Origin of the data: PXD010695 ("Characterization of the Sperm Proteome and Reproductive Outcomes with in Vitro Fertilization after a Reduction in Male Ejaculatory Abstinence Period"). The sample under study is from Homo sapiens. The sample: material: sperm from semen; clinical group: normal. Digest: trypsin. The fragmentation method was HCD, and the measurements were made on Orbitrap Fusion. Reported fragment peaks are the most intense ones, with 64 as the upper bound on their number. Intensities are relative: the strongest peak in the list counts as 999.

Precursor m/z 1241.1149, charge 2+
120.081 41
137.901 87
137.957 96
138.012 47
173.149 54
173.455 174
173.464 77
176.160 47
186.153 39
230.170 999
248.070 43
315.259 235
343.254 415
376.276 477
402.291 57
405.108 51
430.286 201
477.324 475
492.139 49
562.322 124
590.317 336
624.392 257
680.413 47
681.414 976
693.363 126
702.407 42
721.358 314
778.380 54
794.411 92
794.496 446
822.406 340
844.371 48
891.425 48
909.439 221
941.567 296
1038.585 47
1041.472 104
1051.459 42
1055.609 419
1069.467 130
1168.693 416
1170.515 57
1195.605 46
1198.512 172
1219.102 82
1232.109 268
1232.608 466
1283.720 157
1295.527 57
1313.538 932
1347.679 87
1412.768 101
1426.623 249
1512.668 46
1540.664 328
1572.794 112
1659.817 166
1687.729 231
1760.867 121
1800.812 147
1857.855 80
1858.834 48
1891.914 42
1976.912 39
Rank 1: (tmt)-LSC(cam)MTSC(cam)EDINFLGFTK(tmt) (confident, 99%)
Molecular formula: C102[13C]8H175N23[15N]2O33S3
Monoisotopic mass: 2480.2155 Da
Intensity explained: 92%
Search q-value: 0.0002
Protein match: Prostate and testis expressed protein 2 (PATE2, Q6UY27)
Neutral mass: 2480.215 Da
Peaks accounted for: 120.08 [immonium F], 230.17 [intact tag], 248.07 [internal SC(cam)], 315.26 [a1], 343.25 [b1], 376.28 [y1], 402.29 [a2], 405.11 [internal C(cam)ED], 430.29 [b2], 477.32 [y2], 492.14 [internal SC(cam)ED], 562.32 [a3], 590.32 [b3], 624.39 [y3], 681.41 [y4], 693.36 [a4], 721.36 [b4], 778.38 [y11-NH3²⁺], 794.41 [a5], 794.50 [y5], 822.41 [b5], 891.43 [b6-H2O], 909.44 [b6], 941.57 [y6], 1038.59 [y7-NH3], 1041.47 [a7], 1051.46 [b7-H2O], 1055.61 [y7], 1069.47 [b7], 1168.69 [y8], 1170.52 [a8], 1198.51 [b8], 1232.11 [prec-H2O²⁺], 1232.61 [prec-NH3²⁺], 1283.72 [y9], 1295.53 [b9-H2O], 1313.54 [b9], 1412.77 [y10], 1426.62 [b10], 1512.67 [a11], 1540.66 [b11], 1572.79 [y11], 1659.82 [y12], 1687.73 [b12], 1760.87 [y13], 1800.81 [b13], 1857.86 [b14], 1891.91 [y14]